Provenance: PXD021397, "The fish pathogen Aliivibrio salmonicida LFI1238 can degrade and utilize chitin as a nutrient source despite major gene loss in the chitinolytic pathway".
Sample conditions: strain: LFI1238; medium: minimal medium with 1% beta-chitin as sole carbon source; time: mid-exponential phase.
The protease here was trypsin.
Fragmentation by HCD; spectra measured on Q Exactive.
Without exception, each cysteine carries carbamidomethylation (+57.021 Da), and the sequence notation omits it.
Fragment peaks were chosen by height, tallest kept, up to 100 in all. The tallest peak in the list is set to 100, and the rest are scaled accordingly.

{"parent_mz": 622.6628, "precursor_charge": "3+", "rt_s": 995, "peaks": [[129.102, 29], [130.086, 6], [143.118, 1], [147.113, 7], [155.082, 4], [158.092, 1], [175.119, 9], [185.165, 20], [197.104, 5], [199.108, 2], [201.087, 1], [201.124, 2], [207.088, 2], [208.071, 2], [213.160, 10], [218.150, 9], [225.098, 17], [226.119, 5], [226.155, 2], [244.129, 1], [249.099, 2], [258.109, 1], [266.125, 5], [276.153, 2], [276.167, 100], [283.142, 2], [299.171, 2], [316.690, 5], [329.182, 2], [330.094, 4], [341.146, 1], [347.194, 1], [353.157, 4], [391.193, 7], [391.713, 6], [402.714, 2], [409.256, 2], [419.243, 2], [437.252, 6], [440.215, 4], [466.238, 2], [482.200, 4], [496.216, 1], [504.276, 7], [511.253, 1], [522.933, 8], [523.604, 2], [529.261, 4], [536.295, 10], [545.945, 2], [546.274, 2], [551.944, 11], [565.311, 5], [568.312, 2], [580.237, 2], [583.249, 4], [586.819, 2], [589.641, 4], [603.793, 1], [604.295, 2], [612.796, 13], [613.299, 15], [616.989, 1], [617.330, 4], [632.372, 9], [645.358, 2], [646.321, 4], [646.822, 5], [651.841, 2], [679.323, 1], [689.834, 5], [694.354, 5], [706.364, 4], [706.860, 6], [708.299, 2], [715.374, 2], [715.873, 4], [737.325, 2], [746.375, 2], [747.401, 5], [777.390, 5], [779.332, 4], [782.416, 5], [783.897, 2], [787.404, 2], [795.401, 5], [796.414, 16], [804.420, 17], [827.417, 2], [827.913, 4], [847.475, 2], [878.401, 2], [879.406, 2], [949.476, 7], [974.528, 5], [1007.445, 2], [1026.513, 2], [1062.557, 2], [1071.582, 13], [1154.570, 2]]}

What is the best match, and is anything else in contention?
  VLSHQETPGLGDKIDTR | 0.99

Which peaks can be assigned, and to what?
276.167 (y2) | 185.165 (a2) | 225.098 (SH internal) | 804.420 (y7) | 1071.582 (y10) | 551.944 (y15+++) | 536.295 (y10++) | 213.160 (b2) | 175.119 (y1) | 632.372 (y5) | 522.933 (y14+++) | 504.276 (y4) | 949.476 (b9) | 391.193 (y3) | 437.252 (b4) | 706.860 (y13-NH3++) | 974.528 (y9) | 197.104 (SH-CO internal) | 747.401 (y6) | 795.401 (b7) | 316.690 (y5++) | 777.390 (b7-H2O) | 266.125 (HQ internal) | 565.311 (b5) | 694.354 (b6) | 155.082 (PG internal) | 353.157 (SHQ internal) | 440.215 (PGLGD internal) | 706.364 (y13-H2O++) | 482.200 (SHQE internal) | 589.641 (y16+++) | 568.312 (PGLGDK internal) | 787.404 (y7-NH3) | 207.088 (SH-H2O internal) | 1062.557 (b10) | 409.256 (a4) | 715.374 (y13++) | 402.714 (y7++) | 783.897 (y14++) | 201.124 (LS internal) | 419.243 (b4-H2O) | 466.238 (b9-H2O++) | 827.417 (y15++) | 199.108 (TP internal) | 586.819 (y11++) | 496.216 (HQET internal) | 616.989 (precursor-NH3+++) | 158.092 (y1-NH3) | 244.129 (y4-NH3++) | 258.109 (QE internal)